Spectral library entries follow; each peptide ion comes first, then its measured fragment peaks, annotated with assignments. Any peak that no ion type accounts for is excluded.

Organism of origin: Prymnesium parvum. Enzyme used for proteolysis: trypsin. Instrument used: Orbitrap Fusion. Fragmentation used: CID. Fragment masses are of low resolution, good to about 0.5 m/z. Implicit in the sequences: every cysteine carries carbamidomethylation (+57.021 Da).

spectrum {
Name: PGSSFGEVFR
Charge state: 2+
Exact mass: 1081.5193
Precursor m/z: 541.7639
175.11 (18%) = y1
242.04 (20%) = b3
322.21 (33%) = y2
329.13 (21%) = b4
421.28 (15%) = y3
476.18 (16%) = b5
532.75 (100%) = precursor-H2O^2+
607.34 (86%) = y5
608.40 (22%) = y5 13C
754.39 (50%) = y6
755.33 (17%) = y6 13C
761.34 (23%) = b8
841.46 (28%) = y7
842.47 (18%) = y7 13C
928.50 (31%) = y8
929.61 (19%) = y8 13C
985.50 (22%) = y9
986.38 (17%) = y9 13C
}
P(correct): 99%

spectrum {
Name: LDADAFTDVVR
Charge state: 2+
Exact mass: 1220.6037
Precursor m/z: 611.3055
229.12 (32%) = b2
274.23 (17%) = y2
300.20 (17%) = b3
373.22 (23%) = y3
397.15 (14%) = b4-H2O
415.18 (38%) = b4
416.21 (11%) = b4 13C
462.21 (16%) = y8^2+
486.22 (65%) = b5
488.27 (37%) = y4
589.44 (80%) = y5
590.36 (23%) = y5 13C
602.35 (58%) = precursor-H2O^2+
633.27 (41%) = b6
634.17 (7%) = b6 13C
716.36 (13%) = b7-H2O
734.26 (14%) = b7
736.40 (100%) = y6
737.34 (53%) = y6 13C
807.45 (40%) = y7
808.52 (9%) = y7 13C
922.50 (25%) = y8
923.42 (10%) = y8 13C
993.50 (61%) = y9
994.47 (28%) = y9 13C
1047.43 (10%) = b10
}
P(correct): 99%